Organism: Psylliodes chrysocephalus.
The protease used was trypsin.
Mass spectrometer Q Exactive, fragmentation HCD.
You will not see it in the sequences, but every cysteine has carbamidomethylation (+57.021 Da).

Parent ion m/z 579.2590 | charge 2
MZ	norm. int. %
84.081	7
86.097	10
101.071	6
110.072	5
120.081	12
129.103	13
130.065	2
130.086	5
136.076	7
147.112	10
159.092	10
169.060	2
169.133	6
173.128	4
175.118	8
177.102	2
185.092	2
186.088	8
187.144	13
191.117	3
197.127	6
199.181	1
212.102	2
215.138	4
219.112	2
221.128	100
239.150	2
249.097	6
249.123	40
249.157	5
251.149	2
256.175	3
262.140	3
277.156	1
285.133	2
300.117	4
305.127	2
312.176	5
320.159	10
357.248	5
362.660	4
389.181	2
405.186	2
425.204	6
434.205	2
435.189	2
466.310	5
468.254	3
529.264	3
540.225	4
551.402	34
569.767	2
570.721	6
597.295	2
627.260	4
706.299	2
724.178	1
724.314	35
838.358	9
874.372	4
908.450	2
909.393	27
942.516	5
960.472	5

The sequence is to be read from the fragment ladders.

The neutral mass of the precursor (m/z 579.2590, 2+) is 1156.503 Da.

y series, read from the C-terminus, beginning at water plus a proton (19.018):
y1 147.112: +128.094 = K
y2 262.140: +115.028 = D
y3 425.204: +163.064 = Y
y4 540.225: +115.021 = D
y5 627.260: +87.035 = S
y6 724.314: +97.054 = P
y7 838.358: +114.044 = N
y8 909.393: +71.035 = A
Last y ion to MH+: 248.12 = a gap that could be F + T

Start at 1.007 (a proton) and follow the b series from the N-terminus:
b2 249.123: +248.116 = a gap that could be F + T
b3 320.159: +71.036 = A
b4 434.205: +114.046 = N

Result: [248.116 Da]ANPSDYDK, incomplete where a mass is shown.

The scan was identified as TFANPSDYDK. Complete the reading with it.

248.116 Da is TF, whose residues add up to 248.116.
The peptide's calculated mass is 1156.504 Da.

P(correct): 99%
Matched peaks: imm(K-NH3) = 84.08, imm(F) = 120.08, y1-H2O = 129.10, y1-NH3 = 130.09, imm(Y) = 136.08, y1 = 147.11, PS internal = 185.09, AN internal = 186.09, FA-CO internal = 191.12, NP internal = 212.10, FA internal = 219.11, a2 = 221.13, b2 = 249.12, y2 = 262.14, PSD internal = 300.12, y5-H2O 2+ = 305.13, b3 = 320.16, y6 2+ = 362.66, y3 = 425.20, b4 = 434.21, y4 = 540.23, y5 = 627.26, y6-H2O = 706.30, y6 = 724.31, y7 = 838.36, y8 = 909.39